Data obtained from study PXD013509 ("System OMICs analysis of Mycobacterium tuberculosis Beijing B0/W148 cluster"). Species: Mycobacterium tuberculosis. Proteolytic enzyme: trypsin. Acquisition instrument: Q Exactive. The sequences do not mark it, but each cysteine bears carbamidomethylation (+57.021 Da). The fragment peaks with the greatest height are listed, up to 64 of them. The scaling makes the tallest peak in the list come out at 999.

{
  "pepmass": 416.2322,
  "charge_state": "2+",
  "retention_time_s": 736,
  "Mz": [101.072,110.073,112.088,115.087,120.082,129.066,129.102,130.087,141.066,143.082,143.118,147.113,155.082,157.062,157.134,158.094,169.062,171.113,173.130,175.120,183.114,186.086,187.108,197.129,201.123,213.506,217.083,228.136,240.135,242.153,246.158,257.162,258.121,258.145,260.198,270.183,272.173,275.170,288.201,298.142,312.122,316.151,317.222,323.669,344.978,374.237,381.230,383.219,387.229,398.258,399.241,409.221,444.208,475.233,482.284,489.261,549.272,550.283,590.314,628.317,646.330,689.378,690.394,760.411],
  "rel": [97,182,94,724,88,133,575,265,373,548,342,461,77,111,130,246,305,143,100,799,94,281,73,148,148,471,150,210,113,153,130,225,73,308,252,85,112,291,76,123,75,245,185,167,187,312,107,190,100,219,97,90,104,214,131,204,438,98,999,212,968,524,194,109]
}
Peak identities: 147.113 (y1 +K), 275.170 (y2 +Q), 374.237 (y3 +V), 489.261 (y4 +D), 590.314 (y5 +T), 689.378 (y6 +V), 760.411 (y7 +A), 143.082 (b2 +AA), 242.153 (b3 +V), 129.102 (y1-18), 130.087 (y1-17), 257.162 (y2-18), 258.145 (y2-17), 115.087 (a2), 316.151 (int. VTD), 444.208 (int. TDVQ), 101.072 (imm. Q)
Assignment: AAVTDVQK (confidence 0.99)
PTMs: none | Chemical formula: C35H62N10O13 | Intensity explained: 40% | Cleavages seen: 7 of 7 | Protein's organism: Mycobacterium tuberculosis | Neutral mass: 830.450 Da